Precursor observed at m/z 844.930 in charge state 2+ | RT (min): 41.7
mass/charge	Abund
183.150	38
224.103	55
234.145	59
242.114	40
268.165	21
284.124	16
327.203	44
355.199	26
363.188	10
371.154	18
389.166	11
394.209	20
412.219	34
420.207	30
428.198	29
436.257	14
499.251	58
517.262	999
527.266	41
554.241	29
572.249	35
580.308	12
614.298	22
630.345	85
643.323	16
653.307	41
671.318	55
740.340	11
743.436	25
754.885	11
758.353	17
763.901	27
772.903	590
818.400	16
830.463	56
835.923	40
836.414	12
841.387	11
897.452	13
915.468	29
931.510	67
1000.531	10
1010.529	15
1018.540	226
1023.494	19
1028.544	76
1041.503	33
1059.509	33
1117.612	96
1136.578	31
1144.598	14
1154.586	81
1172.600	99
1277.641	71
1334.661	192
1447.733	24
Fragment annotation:
m/z 517.262: y_5
m/z 772.903: y_15^2+
m/z 1018.540: y_10
m/z 1334.661: y_13
m/z 1172.600: b_12
m/z 1117.612: y_11
m/z 630.345: y_6
m/z 1154.586: b_12-H2O
m/z 1277.641: y_12
m/z 931.510: y_9
m/z 234.145: y_2
m/z 499.251: y_5-H2O
m/z 830.463: y_8
m/z 224.103: b_3-H2O
m/z 671.318: b_7
m/z 327.203: a_4
m/z 527.266: PLGC[+57.0215]V internal
m/z 653.307: b_7-H2O
m/z 242.114: b_3
m/z 835.923: parent-H2O^2+
m/z 572.249: b_6
m/z 412.219: b_5
m/z 1059.509: b_11
m/z 1041.503: b_11-H2O
m/z 420.207: y_4
m/z 554.241: b_6-H2O
m/z 428.198: PLGC[+57.0215] internal
m/z 763.901: y_15-H2O^2+
m/z 355.199: b_4
m/z 743.436: y_7
m/z 614.298: PLGC[+57.0215]VS internal
m/z 268.165: PLG internal
m/z 394.209: b_5-H2O
m/z 371.154: PGES internal
m/z 758.353: b_8
m/z 643.323: a_7
m/z 284.124: PGE internal
m/z 1144.598: a_12
m/z 836.414: parent-NH3^2+
m/z 740.340: b_8-H2O
m/z 841.387: b_9-H2O
m/z 1000.531: y_10-H2O
m/z 363.188: y_3
Best match: GSPLGC[+57.0215]VSTSLIPGESK (confidence 99%)
Mods: carbamidomethylation on C6
Theoretical neutral mass: 1687.8451 Da
Bond coverage: 14 of 16

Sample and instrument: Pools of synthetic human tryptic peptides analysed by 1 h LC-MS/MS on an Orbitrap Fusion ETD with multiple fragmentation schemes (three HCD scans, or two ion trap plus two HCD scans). Sample details: run type: standard. How were the ions fragmented? By HCD. The peptides are synthetic standards.